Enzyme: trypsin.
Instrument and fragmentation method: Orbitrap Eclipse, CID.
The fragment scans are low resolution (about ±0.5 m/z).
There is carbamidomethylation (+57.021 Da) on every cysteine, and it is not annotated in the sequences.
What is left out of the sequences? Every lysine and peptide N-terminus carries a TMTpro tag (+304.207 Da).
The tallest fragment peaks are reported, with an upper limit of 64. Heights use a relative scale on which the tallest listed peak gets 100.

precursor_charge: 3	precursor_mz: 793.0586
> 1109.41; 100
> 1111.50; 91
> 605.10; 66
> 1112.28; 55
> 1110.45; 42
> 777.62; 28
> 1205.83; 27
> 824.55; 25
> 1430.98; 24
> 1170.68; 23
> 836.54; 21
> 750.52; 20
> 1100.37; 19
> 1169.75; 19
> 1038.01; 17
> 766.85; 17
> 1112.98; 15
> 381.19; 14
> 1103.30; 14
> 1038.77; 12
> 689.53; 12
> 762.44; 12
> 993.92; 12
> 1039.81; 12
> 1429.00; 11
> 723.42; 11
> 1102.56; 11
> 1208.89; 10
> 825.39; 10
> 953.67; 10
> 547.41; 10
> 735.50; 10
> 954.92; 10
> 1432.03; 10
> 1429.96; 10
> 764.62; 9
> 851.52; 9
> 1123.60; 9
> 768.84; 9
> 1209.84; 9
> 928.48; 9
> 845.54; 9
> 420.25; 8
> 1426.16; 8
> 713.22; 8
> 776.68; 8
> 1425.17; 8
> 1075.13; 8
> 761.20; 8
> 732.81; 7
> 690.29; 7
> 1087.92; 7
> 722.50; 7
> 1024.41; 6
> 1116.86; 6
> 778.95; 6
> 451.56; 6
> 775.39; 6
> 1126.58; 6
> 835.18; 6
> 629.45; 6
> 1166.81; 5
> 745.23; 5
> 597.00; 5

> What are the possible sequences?
1) SMSVDETDKSPCEAGR, 0.99

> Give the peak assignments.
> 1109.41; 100 [unknown]
> 1111.50; 91 [unknown]
> 605.10; 66 [y8²⁺]
> 1112.28; 55 [unknown]
> 1110.45; 42 [unknown]
> 777.62; 28 [y11²⁺]
> 1205.83; 27 [unknown]
> 824.55; 25 [b5]
> 1430.98; 24 [unknown]
> 1170.68; 23 [unknown]
> 836.54; 21 [unknown]
> 750.52; 20 [unknown]
> 1100.37; 19 [unknown]
> 1169.75; 19 [b8]
> 1038.01; 17 [unknown]
> 766.85; 17 [unknown]
> 1112.98; 15 [unknown]
> 381.19; 14 [unknown]
> 1103.30; 14 [unknown]
> 1038.77; 12 [unknown]
> 689.53; 12 [y6]
> 762.44; 12 [unknown]
> 993.92; 12 [y15²⁺]
> 1039.81; 12 [unknown]
> 1429.00; 11 [unknown]
> 723.42; 11 [unknown]
> 1102.56; 11 [unknown]
> 1208.89; 10 [y8]
> 825.39; 10 [b5 iso1]
> 953.67; 10 [b6]
> 547.41; 10 [unknown]
> 735.50; 10 [unknown]
> 954.92; 10 [unknown]
> 1432.03; 10 [unknown]
> 1429.96; 10 [unknown]
> 764.62; 9 [unknown]
> 851.52; 9 [unknown]
> 1123.60; 9 [unknown]
> 768.84; 9 [unknown]
> 1209.84; 9 [y8 iso1]
> 928.48; 9 [unknown]
> 845.54; 9 [unknown]
> 420.25; 8 [unknown]
> 1426.16; 8 [unknown]
> 713.22; 8 [y10²⁺]
> 776.68; 8 [y7]
> 1425.17; 8 [unknown]
> 1075.13; 8 [unknown]
> 761.20; 8 [unknown]
> 732.81; 7 [unknown]
> 690.29; 7 [unknown]
> 1087.92; 7 [unknown]
> 722.50; 7 [unknown]
> 1024.41; 6 [unknown]
> 1116.86; 6 [unknown]
> 778.95; 6 [unknown]
> 451.56; 6 [unknown]
> 775.39; 6 [unknown]
> 1126.58; 6 [unknown]
> 835.18; 6 [y12²⁺]
> 629.45; 6 [unknown]
> 1166.81; 5 [unknown]
> 745.23; 5 [unknown]
> 597.00; 5 [unknown]

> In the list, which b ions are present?
b5, b6 and b8.

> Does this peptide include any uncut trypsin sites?
It contains 1, located after K9.